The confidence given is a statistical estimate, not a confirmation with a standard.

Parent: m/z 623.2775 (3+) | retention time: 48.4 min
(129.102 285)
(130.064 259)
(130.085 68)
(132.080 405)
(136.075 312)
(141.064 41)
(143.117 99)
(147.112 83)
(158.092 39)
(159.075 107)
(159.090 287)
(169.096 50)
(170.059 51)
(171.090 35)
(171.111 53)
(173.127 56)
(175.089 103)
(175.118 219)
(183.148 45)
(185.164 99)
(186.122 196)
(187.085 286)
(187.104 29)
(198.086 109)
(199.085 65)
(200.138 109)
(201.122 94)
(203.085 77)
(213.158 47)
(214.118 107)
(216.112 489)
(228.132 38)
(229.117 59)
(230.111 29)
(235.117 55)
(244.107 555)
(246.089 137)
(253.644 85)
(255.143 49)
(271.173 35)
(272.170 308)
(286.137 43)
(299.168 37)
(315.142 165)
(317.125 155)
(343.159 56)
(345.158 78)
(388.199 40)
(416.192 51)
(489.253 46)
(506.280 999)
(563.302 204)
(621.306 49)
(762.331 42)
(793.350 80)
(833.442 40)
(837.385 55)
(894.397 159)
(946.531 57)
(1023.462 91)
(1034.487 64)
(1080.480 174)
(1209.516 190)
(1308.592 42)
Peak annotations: y1+ at 175.12, y2+ at 272.17, y4+ at 506.28, y4++ at 253.64, y5+ at 621.31, y6+ at 793.35, y7+ at 894.40, y8+ at 1080.48, y9+ at 1209.52, y10+ at 1308.59, b2+ at 244.11, b3+ at 315.14, y1-NH3+ at 158.09, y2-NH3+ at 255.14, y4-NH3+ at 489.25, a2+ at 216.11, int. AM-CO at 175.09, int. NV-CO at 186.12, int. VE-CO at 201.12, int. AM at 203.09, int. NV at 214.12, int. VE at 229.12, int. PH at 235.12, int. MN at 246.09, int. AMN at 317.13, int. NVE at 343.16, int. MNV at 345.16, int. AMNV at 416.19, immonium W at 159.09
First choice: GWAMNVEWTD(+57.02)DPHPR
Conf.: 70%
Measured neutral mass: 1866.811 Da

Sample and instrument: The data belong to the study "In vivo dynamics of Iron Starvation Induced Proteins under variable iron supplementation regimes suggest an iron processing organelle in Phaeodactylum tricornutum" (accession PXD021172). Organism(s): Phaeodactylum tricornutum. Sample conditions: material: cells. The enzyme used for digestion was trypsin. Tandem mass spectra were obtained on Q Exactive Plus.